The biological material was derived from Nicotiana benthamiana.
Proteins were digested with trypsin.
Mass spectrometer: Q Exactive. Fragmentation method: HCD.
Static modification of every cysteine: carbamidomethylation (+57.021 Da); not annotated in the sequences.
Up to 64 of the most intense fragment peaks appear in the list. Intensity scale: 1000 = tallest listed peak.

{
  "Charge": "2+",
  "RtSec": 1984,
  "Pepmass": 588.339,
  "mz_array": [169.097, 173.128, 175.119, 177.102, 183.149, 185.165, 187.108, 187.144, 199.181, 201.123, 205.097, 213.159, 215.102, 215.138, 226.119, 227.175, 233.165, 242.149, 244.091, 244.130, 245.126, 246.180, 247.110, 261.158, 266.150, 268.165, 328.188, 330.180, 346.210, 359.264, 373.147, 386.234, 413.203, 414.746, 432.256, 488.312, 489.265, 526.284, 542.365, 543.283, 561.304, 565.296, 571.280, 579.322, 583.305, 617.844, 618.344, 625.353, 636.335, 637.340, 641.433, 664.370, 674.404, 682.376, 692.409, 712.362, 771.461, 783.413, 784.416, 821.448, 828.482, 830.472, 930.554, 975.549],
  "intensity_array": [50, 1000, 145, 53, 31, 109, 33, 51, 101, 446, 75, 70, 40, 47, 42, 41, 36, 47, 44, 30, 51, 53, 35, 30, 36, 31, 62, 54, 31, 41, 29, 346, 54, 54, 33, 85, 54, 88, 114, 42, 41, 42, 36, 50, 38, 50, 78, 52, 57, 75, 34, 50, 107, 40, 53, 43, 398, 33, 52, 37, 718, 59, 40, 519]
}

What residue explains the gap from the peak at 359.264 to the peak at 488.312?
The step is 129.048; glutamate (E) has residue mass 129.043 and matches it.

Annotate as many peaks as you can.
169.097: int(SV-H2O), 173.128: a2, 177.102: int(FG-CO), 185.165: int(LV-CO), 187.108: int(SV), 201.123: b2, 205.097: int(FG), 213.159: int(LV), 233.165: int(LF-CO), 246.180: y2, 261.158: int(LF), 330.180: b3-H2O, 359.264: y3, 386.234: y7^2+, 413.203: int(PSVE), 414.746: y8^2+, 488.312: y4, 526.284: int(PSVEL), 571.280: b6-H2O, 625.353: int(PSVELV), 674.404: y6, 771.461: y7, 828.482: y8, 975.549: y9

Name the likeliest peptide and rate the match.
* SLFGPSVELVK 99%